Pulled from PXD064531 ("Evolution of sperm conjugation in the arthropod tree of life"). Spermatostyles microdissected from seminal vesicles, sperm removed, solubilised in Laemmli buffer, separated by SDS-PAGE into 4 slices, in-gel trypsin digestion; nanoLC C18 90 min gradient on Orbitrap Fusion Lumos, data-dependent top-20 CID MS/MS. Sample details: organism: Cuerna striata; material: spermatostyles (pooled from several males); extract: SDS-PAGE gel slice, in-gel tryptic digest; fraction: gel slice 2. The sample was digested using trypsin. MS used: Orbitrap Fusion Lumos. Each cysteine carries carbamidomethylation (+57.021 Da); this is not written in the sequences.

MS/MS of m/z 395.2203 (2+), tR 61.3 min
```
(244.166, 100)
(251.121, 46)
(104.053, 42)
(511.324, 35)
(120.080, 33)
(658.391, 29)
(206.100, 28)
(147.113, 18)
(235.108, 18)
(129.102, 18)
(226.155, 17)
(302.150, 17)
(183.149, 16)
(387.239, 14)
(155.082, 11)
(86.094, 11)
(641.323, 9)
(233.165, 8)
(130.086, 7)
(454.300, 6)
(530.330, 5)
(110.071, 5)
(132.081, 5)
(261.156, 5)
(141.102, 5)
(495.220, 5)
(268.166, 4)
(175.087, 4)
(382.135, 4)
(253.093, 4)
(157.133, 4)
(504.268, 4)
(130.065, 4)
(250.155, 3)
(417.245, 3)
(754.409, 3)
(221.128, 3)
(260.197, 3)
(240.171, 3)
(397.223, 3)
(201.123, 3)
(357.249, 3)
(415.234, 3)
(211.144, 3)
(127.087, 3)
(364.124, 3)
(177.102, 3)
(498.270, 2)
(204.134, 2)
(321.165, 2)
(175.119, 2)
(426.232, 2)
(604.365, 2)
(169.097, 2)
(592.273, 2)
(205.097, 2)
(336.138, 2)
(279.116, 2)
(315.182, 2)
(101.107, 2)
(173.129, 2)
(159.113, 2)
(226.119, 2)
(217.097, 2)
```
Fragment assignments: 147.113 = y1 +K, 244.166 = y2 +P, 357.249 = y3 +L, 454.300 = y4 +P, 511.324 = y5 +G, 658.391 = y6 +F, 279.116 = b2 +MF, 336.138 = b3 +G, 129.102 = y1-H2O, 130.086 = y1-NH3, 226.155 = y2-H2O, 251.121 = a2, 127.087 = internal-GP-CO, 155.082 = internal-GP, 177.102 = internal-FG-CO, 183.149 = internal-PL-CO, 205.097 = internal-FG, 211.144 = internal-PL, 268.166 = internal-GPL, 302.150 = internal-FGP, 415.234 = internal-FGPL, 86.094 = immonium L/I, 101.107 = immonium K, 104.053 = immonium M, 120.080 = immonium F
Peptide call: MFGPLPK
Match probability: 0.99
Calculated monoisotopic mass: 788.4255 Da
Mass error: +0.7 ppm
Backbone bonds with an ion: 6 of 6
Neutral mass: 788.426 Da